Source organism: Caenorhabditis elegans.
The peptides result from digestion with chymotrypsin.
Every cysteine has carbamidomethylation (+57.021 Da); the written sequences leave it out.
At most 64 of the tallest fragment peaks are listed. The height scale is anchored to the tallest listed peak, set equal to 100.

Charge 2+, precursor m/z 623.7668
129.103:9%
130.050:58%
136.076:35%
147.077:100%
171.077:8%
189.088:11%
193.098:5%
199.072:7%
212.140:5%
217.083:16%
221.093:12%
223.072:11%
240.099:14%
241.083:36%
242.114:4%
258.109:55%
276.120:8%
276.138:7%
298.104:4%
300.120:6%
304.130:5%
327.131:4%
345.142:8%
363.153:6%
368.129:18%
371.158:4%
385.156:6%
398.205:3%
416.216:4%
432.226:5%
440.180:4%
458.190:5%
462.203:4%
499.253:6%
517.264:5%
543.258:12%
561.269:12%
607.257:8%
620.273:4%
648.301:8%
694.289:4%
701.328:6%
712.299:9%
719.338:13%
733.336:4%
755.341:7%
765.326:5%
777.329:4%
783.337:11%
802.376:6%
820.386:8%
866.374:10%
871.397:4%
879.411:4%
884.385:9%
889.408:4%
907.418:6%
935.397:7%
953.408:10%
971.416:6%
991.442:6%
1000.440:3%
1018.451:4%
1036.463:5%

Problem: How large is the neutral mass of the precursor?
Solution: Neutral mass = 2 × (m/z − 1.00728) = 1245.519 Da.

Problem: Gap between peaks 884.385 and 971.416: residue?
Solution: The step is 87.031; serine (S) has residue mass 87.032 and matches it.

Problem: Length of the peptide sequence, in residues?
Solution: 11 amino acid residues.

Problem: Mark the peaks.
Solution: 130.05 [y1-NH3], 136.08 [imm(Y)], 147.08 [y1], 171.08 [internal TS-H2O], 189.09 [internal TS], 193.10 [a2], 199.07 [internal ES-H2O], 217.08 [internal ES], 221.09 [b2], 258.11 [y2-H2O], 276.12 [y2], 276.14 [internal M[Oxidation]K], 304.13 [b5-H2O^2], 345.14 [y3-H2O], 363.15 [y3], 368.13 [b3], 416.22 [internal KESA], 432.23 [b4-CH4SO], 462.20 [internal GM[Oxidation]KE], 561.27 [b5-CH4SO], 607.26 [b5-H2O], 648.30 [b6-CH4SO], 694.29 [b6-H2O], 712.30 [b6], 719.34 [b7-CH4SO], 755.34 [a7], 765.33 [b7-H2O], 783.34 [b7], 820.39 [b8-CH4SO], 866.37 [b8-H2O], 879.41 [y8], 884.39 [b8], 907.42 [b9-CH4SO], 953.41 [b9-H2O], 971.42 [b9], 1036.46 [b10-CH4SO]

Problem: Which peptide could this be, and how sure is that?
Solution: YGM[Oxidation]KESATSEQ (confidence 0.99)